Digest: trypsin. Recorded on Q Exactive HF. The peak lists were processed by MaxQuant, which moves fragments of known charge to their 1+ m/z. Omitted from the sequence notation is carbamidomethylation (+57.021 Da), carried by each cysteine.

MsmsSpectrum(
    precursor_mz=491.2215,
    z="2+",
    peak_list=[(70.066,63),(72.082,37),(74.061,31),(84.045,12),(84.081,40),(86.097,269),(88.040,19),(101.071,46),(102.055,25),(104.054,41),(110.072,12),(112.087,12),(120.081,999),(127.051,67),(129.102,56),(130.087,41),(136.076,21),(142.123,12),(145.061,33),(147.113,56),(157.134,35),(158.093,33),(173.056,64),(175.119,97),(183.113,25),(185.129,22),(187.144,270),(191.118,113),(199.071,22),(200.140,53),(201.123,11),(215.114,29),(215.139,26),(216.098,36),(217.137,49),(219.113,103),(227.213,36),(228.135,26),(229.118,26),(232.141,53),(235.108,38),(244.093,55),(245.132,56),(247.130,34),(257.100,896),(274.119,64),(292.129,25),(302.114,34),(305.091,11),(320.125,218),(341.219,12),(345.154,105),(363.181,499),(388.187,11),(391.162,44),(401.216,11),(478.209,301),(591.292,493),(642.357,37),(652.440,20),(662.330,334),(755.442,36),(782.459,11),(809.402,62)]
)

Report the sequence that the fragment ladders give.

With m/z 491.2215 and charge 2+, the precursor has a neutral mass of 980.428 Da.

From the C-terminus, the y series, with water plus one proton (19.018) as its origin:
y1 175.119: +156.101 = R
y2 232.141: +57.022 = G
y3 363.181: +131.040 = M
y4 478.209: +115.028 = D
y5 591.292: +113.083 = L/I
y6 662.330: +71.038 = A
y7 809.402: +147.072 = F
What is left from the last y ion to MH+: 172.03 = a gap that fits D + G (order open)

b series, N-terminal end first, starting from the mass of a proton (1.007):
b2 173.056: +172.049 = a gap that fits D + G (order open)
b3 320.125: +147.069 = F
b4 391.162: +71.037 = A

Putting the steps together: [gap 172.049]FALDMGR. This is not a full sequence. Leu and Ile weigh the same, so both are written L.

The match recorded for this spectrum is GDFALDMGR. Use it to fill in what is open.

Gap 172.049 -> GD (172.048)
Calculated mass 980.439 Da; observed 980.428 Da.

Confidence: very likely
Ions assigned:
120.081	imm. F
363.181	y3
591.292	y5
662.330	y6
478.209	y4
86.097	imm. L/I
320.125	b3
191.118	internal-FA-CO
219.113	internal-FA
175.119	y1
173.056	b2
809.402	y7
232.141	y2
391.162	b4
104.054	imm. M
157.134	internal-AL-CO
302.114	b3-H2O
158.093	y1-NH3
145.061	a2
215.114	y2-NH3
229.118	internal-LD
292.129	a3
185.129	internal-AL
88.040	imm. D
112.087	imm. R-NH3
201.123	internal-LD-CO